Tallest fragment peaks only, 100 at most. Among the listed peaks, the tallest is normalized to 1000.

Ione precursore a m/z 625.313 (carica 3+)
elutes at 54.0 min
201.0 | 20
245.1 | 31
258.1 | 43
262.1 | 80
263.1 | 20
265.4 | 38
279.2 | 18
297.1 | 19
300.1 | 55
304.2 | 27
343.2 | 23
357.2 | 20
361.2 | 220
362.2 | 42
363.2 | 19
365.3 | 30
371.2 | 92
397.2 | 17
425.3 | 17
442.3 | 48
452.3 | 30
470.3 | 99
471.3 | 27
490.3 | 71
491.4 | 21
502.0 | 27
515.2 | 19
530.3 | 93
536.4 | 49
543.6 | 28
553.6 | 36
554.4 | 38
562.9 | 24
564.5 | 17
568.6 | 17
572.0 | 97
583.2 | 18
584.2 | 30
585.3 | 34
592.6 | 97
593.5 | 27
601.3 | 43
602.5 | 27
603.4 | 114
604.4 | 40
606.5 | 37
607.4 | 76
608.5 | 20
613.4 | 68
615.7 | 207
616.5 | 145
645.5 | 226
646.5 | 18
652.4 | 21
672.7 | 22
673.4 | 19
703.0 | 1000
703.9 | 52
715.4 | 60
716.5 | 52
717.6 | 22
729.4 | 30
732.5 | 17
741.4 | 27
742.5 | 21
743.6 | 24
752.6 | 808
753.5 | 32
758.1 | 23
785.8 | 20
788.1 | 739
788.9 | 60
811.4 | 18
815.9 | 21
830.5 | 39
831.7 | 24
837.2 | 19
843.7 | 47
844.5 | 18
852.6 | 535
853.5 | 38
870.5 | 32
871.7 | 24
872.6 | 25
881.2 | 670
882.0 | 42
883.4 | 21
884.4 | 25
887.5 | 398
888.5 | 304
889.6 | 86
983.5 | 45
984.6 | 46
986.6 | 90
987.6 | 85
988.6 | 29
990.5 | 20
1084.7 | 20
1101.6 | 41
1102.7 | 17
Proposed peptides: {"LGEAVDFANIDKAPEER": "confident, 99%"}
Modified residues: none | Chemical formula: C81H128N22O29 | Share of listed intensity explained: 54% | From protein: Elongation factor Tu (tuf1, Q18CE4) | Precursor neutral mass: 1872.917 Da
Interpreted peaks: 703.0: y12^2; 752.6: y13^2; 788.1: y14^2; 881.2: y16^2; 852.6: y15^2; 645.5: y11^2; 470.3: b5; 572.0: y10^2; 530.3: y4; 371.2: b4; 300.1: b3; 536.4: y9^2; 601.3: y5; 585.3: b6; 729.4: y6; 452.3: b5-H2O; 304.2: y2; 471.3: b5+i

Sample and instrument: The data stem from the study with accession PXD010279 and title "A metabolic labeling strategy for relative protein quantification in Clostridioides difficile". The sample material stems from Clostridioides difficile 630. Conditions of this sample: strain: 630Δerm; material: cells; extract: cytosolic protein fraction; medium: brain heart infusion (BHI) complex medium; time: late exponential phase; internal standard: 15N-labelled cells grown on 15N-CDCM. The digestion used trypsin. Which instrument and fragmentation? LTQ Orbitrap Velos and CID. MS2 resolution: low (0.5 m/z tolerance).